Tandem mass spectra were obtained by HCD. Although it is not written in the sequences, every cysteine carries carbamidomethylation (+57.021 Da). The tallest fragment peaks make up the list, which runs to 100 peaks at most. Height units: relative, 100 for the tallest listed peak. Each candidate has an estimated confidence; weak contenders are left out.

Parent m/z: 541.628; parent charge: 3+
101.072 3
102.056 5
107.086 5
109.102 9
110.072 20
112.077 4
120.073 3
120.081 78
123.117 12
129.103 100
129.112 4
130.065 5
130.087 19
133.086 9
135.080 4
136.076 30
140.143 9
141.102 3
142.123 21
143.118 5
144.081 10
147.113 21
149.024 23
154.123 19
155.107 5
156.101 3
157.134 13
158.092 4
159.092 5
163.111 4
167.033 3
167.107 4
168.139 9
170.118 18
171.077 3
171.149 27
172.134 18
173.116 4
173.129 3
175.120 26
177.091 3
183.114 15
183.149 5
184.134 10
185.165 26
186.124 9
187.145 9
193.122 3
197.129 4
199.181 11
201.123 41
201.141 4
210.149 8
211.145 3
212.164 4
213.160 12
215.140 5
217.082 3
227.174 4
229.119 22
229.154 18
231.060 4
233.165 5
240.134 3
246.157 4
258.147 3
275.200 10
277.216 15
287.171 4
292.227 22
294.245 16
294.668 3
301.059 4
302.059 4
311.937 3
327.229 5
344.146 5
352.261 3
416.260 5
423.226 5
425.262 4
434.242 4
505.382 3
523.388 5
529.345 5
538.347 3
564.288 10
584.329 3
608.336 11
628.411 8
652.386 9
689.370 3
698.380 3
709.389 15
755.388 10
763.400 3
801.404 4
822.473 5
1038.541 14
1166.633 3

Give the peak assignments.
102.06 immonium E, 120.08 immonium F, 129.10 y1-H2O, 130.09 y1-NH3, 147.11 y1, 201.12 a2, 229.12 b2, 258.15 y2-H2O, 287.17 internal TGK, 344.15 b3, 423.23 y3, 434.24 internal TGKF, 608.34 y5, 689.37 y12-NH3²⁺, 709.39 y6, 755.39 y13²⁺, 801.40 b7, 822.47 y7, 1038.54 y9, 1166.63 y10

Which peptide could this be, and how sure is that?
LDDLKSELTGKFEK
How sure: almost certain